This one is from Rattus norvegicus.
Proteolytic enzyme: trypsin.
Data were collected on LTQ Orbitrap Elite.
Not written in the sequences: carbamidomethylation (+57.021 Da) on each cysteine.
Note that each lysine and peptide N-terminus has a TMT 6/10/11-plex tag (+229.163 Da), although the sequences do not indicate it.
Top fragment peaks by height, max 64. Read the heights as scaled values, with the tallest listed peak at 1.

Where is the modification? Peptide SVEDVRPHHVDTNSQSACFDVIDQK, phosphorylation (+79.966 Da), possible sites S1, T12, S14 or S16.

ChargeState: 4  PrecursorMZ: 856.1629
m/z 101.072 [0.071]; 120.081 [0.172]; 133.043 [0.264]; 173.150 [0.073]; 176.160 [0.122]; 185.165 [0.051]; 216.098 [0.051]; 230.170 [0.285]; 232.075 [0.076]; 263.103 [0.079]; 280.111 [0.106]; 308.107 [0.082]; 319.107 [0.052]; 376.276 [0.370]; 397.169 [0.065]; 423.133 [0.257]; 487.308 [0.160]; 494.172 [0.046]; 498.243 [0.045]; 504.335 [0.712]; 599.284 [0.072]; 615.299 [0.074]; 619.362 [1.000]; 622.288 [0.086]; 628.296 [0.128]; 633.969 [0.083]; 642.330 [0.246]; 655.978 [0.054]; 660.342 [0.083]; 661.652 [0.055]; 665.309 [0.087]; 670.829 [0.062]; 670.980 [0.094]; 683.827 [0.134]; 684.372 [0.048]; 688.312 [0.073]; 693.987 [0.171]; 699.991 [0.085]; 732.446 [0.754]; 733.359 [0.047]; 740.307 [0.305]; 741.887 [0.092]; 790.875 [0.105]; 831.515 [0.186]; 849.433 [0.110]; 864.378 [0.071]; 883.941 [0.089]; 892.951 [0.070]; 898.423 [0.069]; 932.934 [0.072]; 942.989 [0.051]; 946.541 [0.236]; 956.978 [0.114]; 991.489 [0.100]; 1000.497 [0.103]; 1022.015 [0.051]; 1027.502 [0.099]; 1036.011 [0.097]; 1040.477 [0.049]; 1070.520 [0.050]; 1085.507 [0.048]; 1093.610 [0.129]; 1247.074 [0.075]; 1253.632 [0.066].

The peptide is S(ph)VEDVRPHHVDTNSQSACFDVIDQK, with the modification on S1. S1 fits b9(2+) at 683.827, b4 at 740.307 and b11(2+) at 790.875; the alternative, T12, fails to. Agreement with b9(2+) at 683.827, b4 at 740.307 and b11(2+) at 790.875 is found for S1 but not for S14. Ion(s) b14(3+) at 628.296, b9(2+) at 683.827 and b4 at 740.307: match for S1, no match for S16.

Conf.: 0.99
Labelled peaks:
y1	376.276
y2	504.335
y3	619.362
y4	732.446
y5	831.515
y6	946.541
y7	1093.610
y8	1253.632
b1	397.169
b4	740.307
b6(2+)	498.243
b8(2+)	615.299
b9(2+)	683.827
b10(2+)	733.359
b11(2+)	790.875
b13(2+)	898.423
b13(3+)	599.284
b14(3+)	628.296
b15(3+)	670.980
b16(3+)	699.991
b20(3+)	864.378
y2-NH3	487.308
b4-H3PO4	642.330
b10-H3PO4(2+)	684.372
b11-H3PO4(2+)	741.887
b13-H3PO4(2+)	849.433
b14-H3PO4(2+)	892.951
b14-H2O(2+)	932.934
b15-H3PO4(2+)	956.978
b16-H3PO4(2+)	1000.497
b16-H2O(2+)	1040.477
b17-H3PO4(2+)	1036.011
b20-H3PO4(2+)	1247.074
int(TN)	216.098
int(AC)	232.075
int(FD)	263.103
int(CF-CO)	280.111
int(CF)	308.107
int(SAC)	319.107
int(CFD)	423.133
int(ACFD)	494.172
imm Q	101.072
imm F	120.081
imm C(cam)	133.043
cleaved tag	230.170